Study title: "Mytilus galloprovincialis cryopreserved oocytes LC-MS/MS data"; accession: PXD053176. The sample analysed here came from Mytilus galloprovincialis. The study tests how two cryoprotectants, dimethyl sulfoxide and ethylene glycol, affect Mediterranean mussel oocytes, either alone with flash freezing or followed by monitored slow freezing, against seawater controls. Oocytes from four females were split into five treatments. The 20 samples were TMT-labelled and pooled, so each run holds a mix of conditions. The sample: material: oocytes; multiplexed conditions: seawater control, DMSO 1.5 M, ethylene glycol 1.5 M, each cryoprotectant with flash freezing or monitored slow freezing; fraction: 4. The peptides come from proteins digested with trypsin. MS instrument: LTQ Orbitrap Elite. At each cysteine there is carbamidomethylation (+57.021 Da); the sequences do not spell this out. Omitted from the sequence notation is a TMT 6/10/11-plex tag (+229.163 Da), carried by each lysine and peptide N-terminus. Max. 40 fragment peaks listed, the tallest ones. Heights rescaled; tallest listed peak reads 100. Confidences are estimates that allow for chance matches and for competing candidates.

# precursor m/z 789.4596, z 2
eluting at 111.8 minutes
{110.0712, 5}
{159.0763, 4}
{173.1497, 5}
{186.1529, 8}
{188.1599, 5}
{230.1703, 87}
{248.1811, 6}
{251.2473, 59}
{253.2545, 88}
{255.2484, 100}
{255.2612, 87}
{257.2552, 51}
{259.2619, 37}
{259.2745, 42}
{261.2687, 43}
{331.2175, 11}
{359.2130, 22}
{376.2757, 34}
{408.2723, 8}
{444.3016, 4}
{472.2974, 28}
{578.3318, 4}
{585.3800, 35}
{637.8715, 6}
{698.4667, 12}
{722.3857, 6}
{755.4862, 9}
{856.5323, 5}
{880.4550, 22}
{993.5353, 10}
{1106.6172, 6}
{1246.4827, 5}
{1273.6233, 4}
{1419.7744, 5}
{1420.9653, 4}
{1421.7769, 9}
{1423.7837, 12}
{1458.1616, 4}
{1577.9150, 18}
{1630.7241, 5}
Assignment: ELLLGTGSSDK
Chance of being right: 0.99
Modifications: only the fixed ones
Molecular formula: C63[13C]8H122N14[15N]2O23
Calculated monoisotopic mass: 1576.9078 Da
Mass error: -2.0 ppm
Intensity explained: 34%
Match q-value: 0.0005
Measured neutral mass: 1576.905 Da
Order taken from the database: G7-S8, S9-D10
Ion assignments: 230.1703 -> cleaved tag, 331.2175 -> a1, 359.2130 -> b1, 376.2757 -> y1, 444.3016 -> a2, 472.2974 -> b2, 578.3318 -> y3, 585.3800 -> b3, 698.4667 -> b4, 722.3857 -> y5, 755.4862 -> b5, 856.5323 -> b6, 880.4550 -> y7, 993.5353 -> y8, 1106.6172 -> y9, 1577.9150 -> parent